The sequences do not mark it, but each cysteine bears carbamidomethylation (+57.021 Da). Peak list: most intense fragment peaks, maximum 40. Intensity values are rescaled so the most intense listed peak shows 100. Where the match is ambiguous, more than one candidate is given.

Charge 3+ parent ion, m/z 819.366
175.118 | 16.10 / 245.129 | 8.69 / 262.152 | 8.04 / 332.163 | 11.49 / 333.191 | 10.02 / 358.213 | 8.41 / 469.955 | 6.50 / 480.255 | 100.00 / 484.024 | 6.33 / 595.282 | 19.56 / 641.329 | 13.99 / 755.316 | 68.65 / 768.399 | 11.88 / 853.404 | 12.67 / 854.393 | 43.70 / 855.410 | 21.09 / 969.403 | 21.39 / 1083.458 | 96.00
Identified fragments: y(1) 175.12, y(2) 262.15, y(3) 333.19, y(4) 480.26, y(5) 595.28, y(6) 755.32, y(7) 854.39, y(2)-17 245.13, int. PFL 358.21
Interpretation: FSTM[Oxidation]PFLFCNINNVCN[Deamidated]FASR, 0.60 or FSTMP[Oxidation]FLFCNINNVCN[Deamidated]FASR, 0.30
Protein match: Collagen alpha-1(IV) chain (COL4A1, P02462)
Observed mass: 2455.076 Da

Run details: Organism: Homo sapiens. Experimental condition: material: kidney allograft glomeruli (laser-microdissected, FFPE). Digest: trypsin. The instrument used was Q Exactive.